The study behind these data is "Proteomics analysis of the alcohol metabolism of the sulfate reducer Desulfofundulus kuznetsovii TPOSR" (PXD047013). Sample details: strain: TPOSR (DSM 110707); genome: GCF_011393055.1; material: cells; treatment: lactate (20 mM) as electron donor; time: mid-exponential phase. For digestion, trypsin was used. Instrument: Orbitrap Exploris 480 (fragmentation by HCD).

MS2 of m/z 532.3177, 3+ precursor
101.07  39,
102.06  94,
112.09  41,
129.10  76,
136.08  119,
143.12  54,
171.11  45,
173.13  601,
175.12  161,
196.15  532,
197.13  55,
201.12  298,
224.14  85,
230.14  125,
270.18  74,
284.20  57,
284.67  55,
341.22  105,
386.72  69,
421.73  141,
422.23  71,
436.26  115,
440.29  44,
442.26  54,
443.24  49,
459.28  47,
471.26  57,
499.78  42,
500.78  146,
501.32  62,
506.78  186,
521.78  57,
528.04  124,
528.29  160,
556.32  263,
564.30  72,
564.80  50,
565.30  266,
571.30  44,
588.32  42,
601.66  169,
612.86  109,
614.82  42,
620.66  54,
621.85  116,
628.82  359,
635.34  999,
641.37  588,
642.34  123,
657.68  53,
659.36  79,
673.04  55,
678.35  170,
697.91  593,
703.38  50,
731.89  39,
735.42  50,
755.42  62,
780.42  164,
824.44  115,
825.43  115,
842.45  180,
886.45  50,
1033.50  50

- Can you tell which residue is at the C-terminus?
  Arginine, i.e. R.

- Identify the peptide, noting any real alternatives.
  {"TVIGLVAVPEDGRLR": "near certain"}

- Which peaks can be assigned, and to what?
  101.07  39 [?],
102.06  94 [imm(E)],
112.09  41 [imm(R-NH3)],
129.10  76 [?],
136.08  119 [?],
143.12  54 [?],
171.11  45 [?],
173.13  601 [a2+],
175.12  161 [y1+],
196.15  532 [?],
197.13  55 [?],
201.12  298 [b2+],
224.14  85 [?],
230.14  125 [?],
270.18  74 [internal VIG],
284.20  57 [internal IGL],
284.67  55 [?],
341.22  105 [internal GLVA],
386.72  69 [?],
421.73  141 [y7++],
422.23  71 [?],
436.26  115 [?],
440.29  44 [?],
442.26  54 [?],
443.24  49 [?],
459.28  47 [?],
471.26  57 [y8++],
499.78  42 [?],
500.78  146 [?],
501.32  62 [y4+],
506.78  186 [y9++],
521.78  57 [?],
528.04  124 [?],
528.29  160 [?],
556.32  263 [y10++],
564.30  72 [?],
564.80  50 [?],
565.30  266 [?],
571.30  44 [?],
588.32  42 [?],
601.66  169 [?],
612.86  109 [y11++],
614.82  42 [?],
620.66  54 [?],
621.85  116 [?],
628.82  359 [?],
635.34  999 [?],
641.37  588 [y12++],
642.34  123 [?],
657.68  53 [?],
659.36  79 [?],
673.04  55 [?],
678.35  170 [?],
697.91  593 [y13++],
703.38  50 [?],
731.89  39 [?],
735.42  50 [?],
755.42  62 [?],
780.42  164 [?],
824.44  115 [y7-H2O+],
825.43  115 [y7-NH3+],
842.45  180 [y7+],
886.45  50 [?],
1033.50  50 [?]

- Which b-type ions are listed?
  b2.